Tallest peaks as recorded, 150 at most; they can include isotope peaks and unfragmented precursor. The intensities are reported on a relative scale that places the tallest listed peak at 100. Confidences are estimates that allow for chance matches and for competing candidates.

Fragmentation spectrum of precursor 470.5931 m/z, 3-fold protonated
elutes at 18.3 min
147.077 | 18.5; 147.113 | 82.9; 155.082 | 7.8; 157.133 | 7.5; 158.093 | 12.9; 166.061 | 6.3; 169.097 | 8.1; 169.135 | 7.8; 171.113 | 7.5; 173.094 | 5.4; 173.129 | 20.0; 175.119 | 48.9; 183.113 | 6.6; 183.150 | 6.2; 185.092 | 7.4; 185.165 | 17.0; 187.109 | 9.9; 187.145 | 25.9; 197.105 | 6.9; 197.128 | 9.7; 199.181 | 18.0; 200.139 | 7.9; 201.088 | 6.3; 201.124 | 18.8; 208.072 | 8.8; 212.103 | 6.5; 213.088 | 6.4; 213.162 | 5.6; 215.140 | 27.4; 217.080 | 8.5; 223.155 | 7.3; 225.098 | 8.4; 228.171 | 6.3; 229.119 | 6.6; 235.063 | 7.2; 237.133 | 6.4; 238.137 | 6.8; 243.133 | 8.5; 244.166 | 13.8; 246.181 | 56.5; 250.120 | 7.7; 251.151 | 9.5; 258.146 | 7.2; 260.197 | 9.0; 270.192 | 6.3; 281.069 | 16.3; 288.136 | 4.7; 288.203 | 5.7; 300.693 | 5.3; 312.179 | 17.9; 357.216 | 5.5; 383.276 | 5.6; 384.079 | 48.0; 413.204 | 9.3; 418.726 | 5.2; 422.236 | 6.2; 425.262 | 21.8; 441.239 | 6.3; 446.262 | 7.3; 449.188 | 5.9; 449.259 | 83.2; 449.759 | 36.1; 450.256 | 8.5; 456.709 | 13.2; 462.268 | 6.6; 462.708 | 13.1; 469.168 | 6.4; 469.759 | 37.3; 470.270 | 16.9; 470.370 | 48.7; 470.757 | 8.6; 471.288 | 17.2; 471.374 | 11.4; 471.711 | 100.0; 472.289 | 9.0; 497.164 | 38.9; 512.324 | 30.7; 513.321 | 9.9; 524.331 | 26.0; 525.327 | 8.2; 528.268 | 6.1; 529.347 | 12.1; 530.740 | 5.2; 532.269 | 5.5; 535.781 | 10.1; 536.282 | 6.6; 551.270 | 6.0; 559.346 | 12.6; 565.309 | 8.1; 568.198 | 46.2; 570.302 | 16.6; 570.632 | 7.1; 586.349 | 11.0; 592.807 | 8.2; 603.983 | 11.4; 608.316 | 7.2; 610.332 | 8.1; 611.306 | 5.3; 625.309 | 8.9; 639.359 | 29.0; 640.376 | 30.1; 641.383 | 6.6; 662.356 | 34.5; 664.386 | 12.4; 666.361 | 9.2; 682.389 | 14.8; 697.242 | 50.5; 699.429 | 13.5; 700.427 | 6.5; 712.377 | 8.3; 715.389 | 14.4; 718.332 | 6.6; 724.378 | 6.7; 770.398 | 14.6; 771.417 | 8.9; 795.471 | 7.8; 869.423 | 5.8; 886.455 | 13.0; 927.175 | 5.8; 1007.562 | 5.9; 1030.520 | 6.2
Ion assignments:
| m/z | ion |
|---|---|
| 158.09 | y1-NH3 |
| 175.12 | y1 |
| 270.19 | b2 |
| 312.18 | y2 |
| 383.28 | b3 |
| 425.26 | y3 |
| 512.32 | b4 |
| 524.33 | y4 |
| 639.36 | y5 |
| 640.38 | b5 |
| 641.38 | b5 isotope |
| 770.40 | y6 |
| 771.42 | b6 |
| 869.42 | b7-NH3 |
| 886.46 | b7 |
Putative peptide: RILEQMDVIHR
Match confidence: 99%
PTMs: none
Precursor error: -2.4 ppm
Matched intensity: 15%
Bonds covered: 9 of 10
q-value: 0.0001
Observed mass: 1408.757 Da
Residues the ladder does not order: R1-I2

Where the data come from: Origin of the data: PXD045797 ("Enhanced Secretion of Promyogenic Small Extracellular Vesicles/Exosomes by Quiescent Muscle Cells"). The analysed material came from Mus musculus. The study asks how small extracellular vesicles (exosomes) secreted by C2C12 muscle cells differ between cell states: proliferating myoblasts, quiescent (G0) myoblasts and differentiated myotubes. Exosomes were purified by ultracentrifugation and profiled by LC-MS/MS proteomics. Exosome pellets from ultracentrifugation, lysed, 50 µg run on SDS-PAGE, lanes cut into 10 slices, reduced, alkylated, in-gel trypsin digest, C18 tip desalting; nanoLC on PepMap C18 25 cm column, 60 min gradient, Orbitrap Exploris 240. Digestion was done with trypsin. Mass spectrometer: Orbitrap Exploris 240. Fragmentation method: HCD.